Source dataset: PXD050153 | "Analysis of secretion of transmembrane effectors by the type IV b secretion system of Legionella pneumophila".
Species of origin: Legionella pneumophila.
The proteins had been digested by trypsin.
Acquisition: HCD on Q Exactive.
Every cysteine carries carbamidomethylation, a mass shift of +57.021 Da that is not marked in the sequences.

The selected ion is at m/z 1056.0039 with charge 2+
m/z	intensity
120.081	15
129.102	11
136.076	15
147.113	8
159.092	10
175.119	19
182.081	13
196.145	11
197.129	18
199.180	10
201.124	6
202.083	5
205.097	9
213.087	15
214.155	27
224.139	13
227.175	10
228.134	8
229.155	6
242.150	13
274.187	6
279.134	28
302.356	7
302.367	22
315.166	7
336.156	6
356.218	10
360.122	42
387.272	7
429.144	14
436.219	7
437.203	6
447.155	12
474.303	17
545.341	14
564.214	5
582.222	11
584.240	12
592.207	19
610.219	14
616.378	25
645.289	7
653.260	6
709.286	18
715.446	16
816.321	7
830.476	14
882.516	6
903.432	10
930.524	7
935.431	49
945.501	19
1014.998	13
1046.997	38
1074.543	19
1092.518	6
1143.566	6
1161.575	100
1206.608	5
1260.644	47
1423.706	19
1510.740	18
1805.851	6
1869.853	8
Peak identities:
mz,ion
175.119,y1 +R
274.187,y2 +V
387.272,y3 +L
474.303,y4 +S
545.341,y5 +A
616.378,y6 +A
715.446,y7 +V
830.476,y8 +D
945.501,y9 +D
1074.543,y10 +E
1161.575,y11 +S
1260.644,y12 +V
1423.706,y13 +Y
1510.740,y14 +S
1869.853,y17 +PDM[Oxidation]
935.431,y17 2+
242.150,b2 +QL
1143.566,y11-H2O
1805.851,y17-CH4SO
903.432,y17-CH4SO 2+
224.139,b2-H2O
436.219,b4-H2O
437.203,b4-NH3
584.240,b5-NH3
214.155,a2
1046.997,parent-H2O 2+
201.124,int(SL)
213.087,int(PD)
360.122,int(PDM[Oxidation])
447.155,int(PDM[Oxidation]S)
610.219,int(PDM[Oxidation]SY)
709.286,int(PDM[Oxidation]SYV)
136.076,imm(Y)
First choice: QLPDM[Oxidation]SYVSEDDVAASLVR (prob. 99%)
Molecular formula: C89H143N23O34S
Theoretical neutral mass: 2109.9889 Da
Error: +2.1 ppm
Backbone bonds with an ion: 15 of 18
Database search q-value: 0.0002
Protein match: Succinate dehydrogenase flavoprotein subunit (sdhA, A0AAN5KTJ4)
Residues: 426-444
Taxon: Legionella pneumophila